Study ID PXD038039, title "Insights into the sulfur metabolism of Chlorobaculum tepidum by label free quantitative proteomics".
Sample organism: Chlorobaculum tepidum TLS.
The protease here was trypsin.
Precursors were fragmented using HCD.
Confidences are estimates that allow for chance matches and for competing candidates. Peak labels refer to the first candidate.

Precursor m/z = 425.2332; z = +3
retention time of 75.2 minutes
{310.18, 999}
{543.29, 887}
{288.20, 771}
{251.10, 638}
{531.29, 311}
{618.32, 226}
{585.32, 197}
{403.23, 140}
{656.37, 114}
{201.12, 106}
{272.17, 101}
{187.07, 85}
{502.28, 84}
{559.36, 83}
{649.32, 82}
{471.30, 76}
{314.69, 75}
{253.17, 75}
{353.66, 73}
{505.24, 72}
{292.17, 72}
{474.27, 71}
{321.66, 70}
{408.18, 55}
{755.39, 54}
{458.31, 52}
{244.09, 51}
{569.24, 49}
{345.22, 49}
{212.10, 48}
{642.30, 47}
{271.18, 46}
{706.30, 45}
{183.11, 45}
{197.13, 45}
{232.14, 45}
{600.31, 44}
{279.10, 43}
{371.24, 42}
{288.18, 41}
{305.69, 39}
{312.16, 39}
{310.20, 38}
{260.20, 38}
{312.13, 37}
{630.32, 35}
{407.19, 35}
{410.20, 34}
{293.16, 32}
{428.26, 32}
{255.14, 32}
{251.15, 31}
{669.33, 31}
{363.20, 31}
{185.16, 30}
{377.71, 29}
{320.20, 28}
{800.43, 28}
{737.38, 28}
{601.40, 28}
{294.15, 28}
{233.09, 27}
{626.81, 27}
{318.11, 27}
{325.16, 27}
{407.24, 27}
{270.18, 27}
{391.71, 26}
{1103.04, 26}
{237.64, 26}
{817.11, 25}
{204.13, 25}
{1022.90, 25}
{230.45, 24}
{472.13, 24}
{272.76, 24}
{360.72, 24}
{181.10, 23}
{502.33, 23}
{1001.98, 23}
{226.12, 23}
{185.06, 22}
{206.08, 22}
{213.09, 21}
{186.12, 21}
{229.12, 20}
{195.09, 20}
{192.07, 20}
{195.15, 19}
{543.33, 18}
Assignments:
mz,ion
288.20,y2 +LR
403.23,y3 +D
474.27,y4 +A
237.64,y4^2
531.29,y5 +G
618.32,y6 +S
428.26,b4
543.29,b5 +D
656.37,b6 +L
800.43,b8 +SG
271.18,y2-NH3
600.31,y6-H2O
253.17,b2-NH3
363.20,b7-H2O^2
391.71,b8-H2O^2
244.09,int. GAD
Putative peptide: LRGTDLSGADLR
Confidence: firm, 99%
Calculated monoisotopic mass: 1272.6786 Da
Matched intensity: 38%
Cleavages seen: 7 of 11
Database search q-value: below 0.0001
Protein match: Pentapeptide repeat family protein (CT0918, Q8KDX6)
Protein positions: 107-118
Precursor neutral mass: 1272.678 Da
Order not fixed by the main ion series: L1-T4, L11-R12